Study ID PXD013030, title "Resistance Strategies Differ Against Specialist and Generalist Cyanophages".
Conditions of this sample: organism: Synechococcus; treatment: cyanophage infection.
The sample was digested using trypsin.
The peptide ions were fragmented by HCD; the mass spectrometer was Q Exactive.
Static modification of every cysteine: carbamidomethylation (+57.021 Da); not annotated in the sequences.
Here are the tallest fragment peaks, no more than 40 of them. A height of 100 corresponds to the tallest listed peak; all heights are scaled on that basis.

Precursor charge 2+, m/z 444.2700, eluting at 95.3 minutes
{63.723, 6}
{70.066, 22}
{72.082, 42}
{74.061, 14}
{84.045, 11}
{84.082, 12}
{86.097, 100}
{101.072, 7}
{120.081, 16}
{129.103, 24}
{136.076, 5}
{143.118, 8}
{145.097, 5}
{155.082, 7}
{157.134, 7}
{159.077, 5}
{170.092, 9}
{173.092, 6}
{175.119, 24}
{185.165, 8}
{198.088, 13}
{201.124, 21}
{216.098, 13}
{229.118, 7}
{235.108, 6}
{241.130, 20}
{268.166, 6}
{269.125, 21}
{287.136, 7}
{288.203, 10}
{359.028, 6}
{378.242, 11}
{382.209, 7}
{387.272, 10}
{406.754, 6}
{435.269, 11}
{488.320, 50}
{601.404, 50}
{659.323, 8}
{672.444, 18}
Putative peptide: GGTALTVIR (very strong, 99%)
Mods: none | Molecular formula: C38H70N12O12 | Calculated mass: 886.5236 Da | Mass error: +2.1 ppm | Share of listed intensity explained: 69% | Bond coverage: 6 of 8 | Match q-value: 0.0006 | Precursor neutral mass: 886.525 Da
Labelled peaks:
* 72.082 = imm. V
* 74.061 = imm. T
* 86.097 = imm. L/I
* 145.097 = int(TA-CO)
* 155.082 = int(TA-H2O)
* 159.077 = int(GT)
* 173.092 = int(TA)
* 175.119 = y1
* 198.088 = b3-H2O
* 201.124 = int(TV)
* 216.098 = b3
* 269.125 = b4-H2O
* 287.136 = b4
* 288.203 = y2
* 378.242 = y7-H2O(2+)
* 382.209 = b5-H2O
* 387.272 = y3
* 406.754 = y8-H2O(2+)
* 488.320 = y4
* 601.404 = y5
* 672.444 = y6